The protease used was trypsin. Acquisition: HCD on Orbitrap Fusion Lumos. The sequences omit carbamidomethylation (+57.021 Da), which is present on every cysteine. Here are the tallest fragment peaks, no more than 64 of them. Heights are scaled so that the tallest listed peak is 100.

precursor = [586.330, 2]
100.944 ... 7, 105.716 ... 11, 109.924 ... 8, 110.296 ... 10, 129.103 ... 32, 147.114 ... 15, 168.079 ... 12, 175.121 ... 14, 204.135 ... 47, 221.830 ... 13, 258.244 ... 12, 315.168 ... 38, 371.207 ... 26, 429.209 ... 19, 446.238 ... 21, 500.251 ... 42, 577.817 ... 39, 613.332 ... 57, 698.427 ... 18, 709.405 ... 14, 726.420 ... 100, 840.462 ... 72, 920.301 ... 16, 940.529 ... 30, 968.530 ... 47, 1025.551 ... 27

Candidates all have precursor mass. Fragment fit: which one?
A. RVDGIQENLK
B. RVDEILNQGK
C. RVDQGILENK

Answer: B
Match counts for b and y ions: 3 for A, 10 for B and 3 for C.

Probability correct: 99%
Peaks accounted for:
147.114	y1
204.135	y2
446.238	y4
371.207	b3
500.251	b4
613.332	b5
726.420	b6
840.462	b7
968.530	b8
1025.551	b9
129.103	y1-H2O
315.168	y3-NH3
429.209	y4-NH3
709.405	b6-NH3
698.427	a6
940.529	a8
577.817	p-NH3++